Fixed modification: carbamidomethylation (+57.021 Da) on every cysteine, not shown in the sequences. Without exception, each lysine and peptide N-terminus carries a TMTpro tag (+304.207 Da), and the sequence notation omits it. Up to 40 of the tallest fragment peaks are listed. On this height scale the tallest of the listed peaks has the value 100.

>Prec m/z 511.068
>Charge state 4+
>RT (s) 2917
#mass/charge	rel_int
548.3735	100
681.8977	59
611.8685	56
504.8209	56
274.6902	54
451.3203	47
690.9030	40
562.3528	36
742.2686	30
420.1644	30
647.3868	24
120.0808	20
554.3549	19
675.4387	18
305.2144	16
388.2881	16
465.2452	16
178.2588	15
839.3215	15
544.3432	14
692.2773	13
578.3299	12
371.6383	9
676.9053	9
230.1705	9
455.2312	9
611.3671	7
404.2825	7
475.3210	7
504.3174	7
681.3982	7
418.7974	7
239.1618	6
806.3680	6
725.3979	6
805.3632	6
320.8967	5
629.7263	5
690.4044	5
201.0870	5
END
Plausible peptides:
1. VKGDVDASLPK (prob. 0.99)
Mods: only the fixed ones
Monoisotopic mass: 2040.2401 Da
Matched intensity: 59%
Cleavages seen: 9 of 10
Protein match: AHNAK nucleoprotein (Ahnak, E9Q616)
Location: 4177-4187
Protein's organism: Mus musculus
Neutral mass: 2040.243 Da
Assignments:
451.3203  y1
548.3735  y2
274.6902  y2++
404.2825  b1
418.7974  b2++
504.8209  b4++
554.3549  b5++
611.8685  b6++
647.3868  b7++
690.9030  b8++
681.8977  b8-H2O++
305.2144  intact tag

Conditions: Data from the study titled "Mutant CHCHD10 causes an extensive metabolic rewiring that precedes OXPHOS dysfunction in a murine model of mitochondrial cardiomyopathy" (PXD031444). Sample: Mus musculus. Conditions of this sample: material: heart. For digestion, trypsin was used. Fragmentation: HCD; instrument: Orbitrap Fusion Lumos.